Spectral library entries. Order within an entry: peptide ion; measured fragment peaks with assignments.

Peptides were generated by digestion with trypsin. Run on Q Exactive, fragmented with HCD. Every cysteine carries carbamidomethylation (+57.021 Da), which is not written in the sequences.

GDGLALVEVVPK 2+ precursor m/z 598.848
84.0452/145 <imm. E-18>,
84.0815/101 <imm. K-17>,
86.0972/1000 <imm. L/I>,
96.8750/100,
101.0717/131,
102.0555/204 <imm. E>,
120.0812/626,
129.1025/174 <y1-18>,
136.0760/141,
143.1181/657,
147.1128/109 <y1>,
157.1338/211,
171.1129/142,
173.0559/109 <b2>,
173.1287/156,
175.1191/219,
183.1497/73,
185.1289/159,
185.1649/96,
197.1285/76,
201.0871/101,
201.1233/113,
211.1444/79,
213.1604/87,
217.1345/78,
226.1550/82 <y2-18>,
228.1345/118,
229.1192/84,
230.0774/354 <b3>,
242.1497/126 <int(GLA)>,
244.1658/737 <y2>,
272.1705/132,
284.1978/77 <int(ALV)>,
288.2026/119,
297.1560/431,
315.1663/357 <a4>,
328.1884/85 <int(VEV)>,
343.1627/103 <b4>,
343.2340/143 <y3>,
369.2186/74,
379.1533/85,
386.2049/171 <a5>,
396.1858/79 <b5-18>,
413.2384/76 <int(ALVE)>,
414.1984/101 <b5>,
441.2711/130 <int(LVEV)>,
445.2782/102,
512.3035/182,
515.2501/112,
544.3470/90,
560.3167/308,
571.3468/162 <y5>,
589.3296/75,
611.3818/101,
657.4277/98,
670.4156/333 <y6>,
688.3773/260,
723.8441/161,
772.3654/80,
782.8937/124,
783.5055/322 <y7>,
787.4380/199,
811.4052/238,
854.5375/598 <y8>
Confidence in the match: 99%

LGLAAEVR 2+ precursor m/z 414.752
63.7213/22,
70.0660/81,
72.0817/159 <imm. V>,
74.0609/41,
84.0452/31 <imm. E-18>,
84.0815/58,
86.0972/1000 <imm. L/I>,
87.0560/65,
88.0401/52,
101.0715/62,
102.0553/25 <imm. E>,
117.0662/21,
120.0811/47,
129.0662/28,
129.1025/79,
130.0865/35,
136.0758/21,
143.1181/78 <a2>,
144.0769/26,
147.1131/72,
155.1178/38,
157.1337/54 <int(LA-28)>,
171.1129/82 <b2>,
172.0717/69,
175.1191/113 <y1>,
183.1126/21,
185.1288/57 <int(LA)>,
187.1443/132,
197.1290/48,
199.1448/27,
201.0873/47 <int(AE)>,
201.1236/45,
215.1049/21,
215.1391/104,
223.1077/36,
230.1505/41,
240.1346/33,
246.1815/48,
251.1031/21,
255.1456/22,
268.1657/22,
272.1664/62,
274.1879/63 <y2>,
284.1969/40 <b3>,
285.1565/40,
286.1765/54,
288.2033/41,
298.1407/44,
298.2117/34,
327.1343/134,
345.2533/27,
396.7407/45,
403.2314/28 <y3>,
444.3186/35,
460.2532/24,
474.2678/128 <y4>,
503.2404/97,
543.3100/35,
543.3929/97,
545.3051/213 <y5>,
572.3526/51,
600.3312/22,
658.3892/60 <y6>,
715.4091/141 <y7>
Confidence in the match: 99%

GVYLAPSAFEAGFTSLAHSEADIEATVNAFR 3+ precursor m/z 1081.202
228.1343/45,
249.1593/54 <int(YL-28)>,
256.1291/22 <int(APS)>,
275.1388/43,
277.1544/75 <int(YL)>,
296.1968/24,
313.2229/37,
320.1603/387 <b3>,
331.2015/25,
341.2182/57,
346.1760/57,
348.1916/36 <int(YLA)>,
363.2026/49,
373.2204/25,
391.1974/119,
402.2388/20,
405.2114/45,
405.2505/52 <a4>,
431.2656/22,
433.2448/168 <b4>,
457.2291/26,
459.2602/86,
476.2869/230 <a5>,
504.2819/180 <b5>,
507.2674/37 <y4>,
532.2396/27 <int(PSAFE)>,
603.2751/35 <int(PSAFEA)>,
707.3849/31 <y6>,
778.4202/55 <y7>,
807.3674/19,
907.4620/67 <y8>,
908.4474/38,
913.4424/87,
937.4536/36,
938.4168/38,
1009.4530/27,
1020.5475/75 <y9>,
1068.5233/67 <y20^2>,
1104.0410/72 <y21^2>,
1135.5719/33 <y10>,
1137.5116/32,
1168.5593/52 <y22^2>,
1179.5630/21,
1206.6090/36 <y11>,
1242.1005/90 <y23^2>,
1250.5970/21,
1277.6224/39 <y24^2>,
1316.6200/35,
1321.1327/50 <y25^2>,
1335.6490/25 <y12>,
1360.6570/69 <y26-18^2>,
1369.6587/1000 <y26^2>,
1372.1328/32,
1396.6699/28 <y27-17^2>,
1405.1783/186 <y27^2>,
1422.6860/87 <y13>,
1461.7145/42 <y28^2>,
1559.7439/86 <y14>,
1605.8083/59,
1630.7836/68 <y15>,
1718.7678/29,
1830.8977/28 <y17>,
1831.8735/32,
1931.9553/30 <y18>
Confidence in the match: 99%

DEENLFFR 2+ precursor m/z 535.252
74.0608/57,
84.0451/133 <imm. E-18>,
84.0816/75,
86.0972/1000 <imm. L/I>,
87.0561/49 <imm. N>,
88.0400/220 <a1>,
96.8739/76,
101.0716/86,
102.0555/174 <imm. E>,
104.0534/148,
110.0717/64,
120.0811/289 <imm. F>,
129.1025/224,
136.0759/132,
141.1024/88,
143.1179/60,
147.1132/51,
159.0920/57,
173.1288/41,
175.1191/385 <y1>,
181.0611/163,
183.1495/92,
185.1651/179,
187.1076/64,
199.0712/117,
201.1233/56,
213.1590/63,
216.0952/52,
216.1137/42,
217.0821/597 <a2>,
223.1083/41,
226.0826/47,
239.0953/41,
244.1295/157,
245.0770/421 <b2>,
272.1758/58,
288.2032/45,
300.1701/42,
322.1877/272 <y2>,
374.1196/61 <b3>,
374.2159/73,
469.2567/438 <y3>,
473.2820/114,
523.7764/46,
524.2761/64,
525.2609/52,
571.2823/78,
582.3409/192 <y4>,
586.3693/100,
670.3521/134,
695.3166/78,
695.8204/82,
696.3917/318,
697.3832/117,
732.3713/132,
771.4742/119,
797.2476/137,
801.4097/41,
802.4208/54,
807.4193/50 <y6-18>,
808.3995/78 <y6-17>,
825.4246/470 <y6>,
964.4538/42,
965.4442/58
Confidence in the match: 99%